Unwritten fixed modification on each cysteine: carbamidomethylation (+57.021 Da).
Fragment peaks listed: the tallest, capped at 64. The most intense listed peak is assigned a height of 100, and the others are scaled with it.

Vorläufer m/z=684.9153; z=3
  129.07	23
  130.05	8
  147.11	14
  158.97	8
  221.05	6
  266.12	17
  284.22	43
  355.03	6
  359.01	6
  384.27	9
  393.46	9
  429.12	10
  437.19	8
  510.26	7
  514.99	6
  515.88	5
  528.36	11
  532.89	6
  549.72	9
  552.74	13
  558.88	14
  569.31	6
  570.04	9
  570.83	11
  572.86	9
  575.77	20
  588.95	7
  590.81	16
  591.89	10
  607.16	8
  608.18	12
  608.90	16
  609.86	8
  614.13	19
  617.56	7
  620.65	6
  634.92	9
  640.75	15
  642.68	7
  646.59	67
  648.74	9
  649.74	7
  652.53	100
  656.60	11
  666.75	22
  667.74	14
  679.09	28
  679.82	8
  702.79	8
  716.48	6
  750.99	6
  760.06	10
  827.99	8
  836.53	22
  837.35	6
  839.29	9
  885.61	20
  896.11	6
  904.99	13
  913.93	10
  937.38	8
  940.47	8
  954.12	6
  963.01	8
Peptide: DDS[+79.9663]HSAEDSEDEKEDHK (40%) or DDSHS[+79.9663]AEDSEDEKEDHK (30%) or DDSHSAEDS[+79.9663]EDEKEDHK (30%)
Positional isomers that this scan does not fully resolve.
Source protein: Nuclear ubiquitous casein and cyclin-dependent kinase substrate 1 (NUCKS1, Q9H1E3)
Location: 71-87
Protein's organism: Homo sapiens
Precursor neutral mass: 2051.724 Da
Peak annotations for the first candidate:
  652.53 precursor-H3PO4^3
  646.59 y16^3
  284.22 y2
  679.09 precursor-H2O^3
  836.53 b15-H3PO4^2
  885.61 b15^2
  590.81 b15^3
  147.11 y1
  558.88 y9^2
  904.99 b16-H3PO4^2
  528.36 y4
  656.60 y5
  760.06 y13^2
  393.46 y6^2
  839.29 b8-H3PO4
  634.92 b11^2
  827.99 b14^2
  937.38 b8
  437.19 b4-H3PO4
  510.26 y4-H2O
  954.12 b16^2
  716.48 y12^2

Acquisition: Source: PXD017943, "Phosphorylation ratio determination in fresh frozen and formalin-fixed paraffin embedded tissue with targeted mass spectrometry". Organism of origin: Homo sapiens. Experimental condition: material: fresh frozen brain tissue; clinical group: normal brain. Which instrument? Orbitrap Fusion Lumos. Fragments were measured at unit resolution, so match them within 0.5 m/z.